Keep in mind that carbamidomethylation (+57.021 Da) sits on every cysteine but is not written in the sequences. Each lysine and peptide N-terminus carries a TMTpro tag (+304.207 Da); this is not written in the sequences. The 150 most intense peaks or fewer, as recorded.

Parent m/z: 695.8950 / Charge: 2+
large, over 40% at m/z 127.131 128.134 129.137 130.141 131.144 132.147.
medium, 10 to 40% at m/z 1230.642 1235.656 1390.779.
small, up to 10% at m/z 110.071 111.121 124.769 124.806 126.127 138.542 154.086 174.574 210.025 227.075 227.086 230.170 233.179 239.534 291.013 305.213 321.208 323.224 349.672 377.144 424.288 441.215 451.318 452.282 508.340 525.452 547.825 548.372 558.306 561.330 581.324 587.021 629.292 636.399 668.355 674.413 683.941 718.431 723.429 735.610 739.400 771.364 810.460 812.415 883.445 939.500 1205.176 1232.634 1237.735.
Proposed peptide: FESSGAGK
Confidence: 99%
Alternative assignments: -
Formula: C49[13C]14H101N11[15N]4O19; Theoretical neutral mass: 1389.7749 Da; Explained intensity: 83%; Backbone bonds with an ion: 7 of 7; From protein: Keratin, type I cytoskeletal 9 (KRT9, P35527); Location: 465-472; Protein's organism: Homo sapiens; Observed mass: 1389.775 Da; Specificity: one end was not made by the enzyme
Marked peaks:
132.15	reporter
127.13	reporter
128.13	reporter
131.14	reporter
130.14	reporter
129.14	reporter
1390.78	prec
305.21	intact tag
581.32	b2
810.46	y6
508.34	y2
424.29	a1
939.50	y7
452.28	b1
668.36	b3
812.42	b5
723.43	y5
883.45	b6
636.40	y4
451.32	y1
126.13	reporter

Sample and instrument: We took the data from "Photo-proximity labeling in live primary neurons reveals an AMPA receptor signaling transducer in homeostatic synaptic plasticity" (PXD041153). Sample organism: Rattus norvegicus. Conditions of this sample: material: primary neurons. Enzyme: trypsin. Mass spectrometer: Orbitrap Exploris 480. Fragment m/z values are singly charged equivalents where a charge could be assigned, and as recorded otherwise.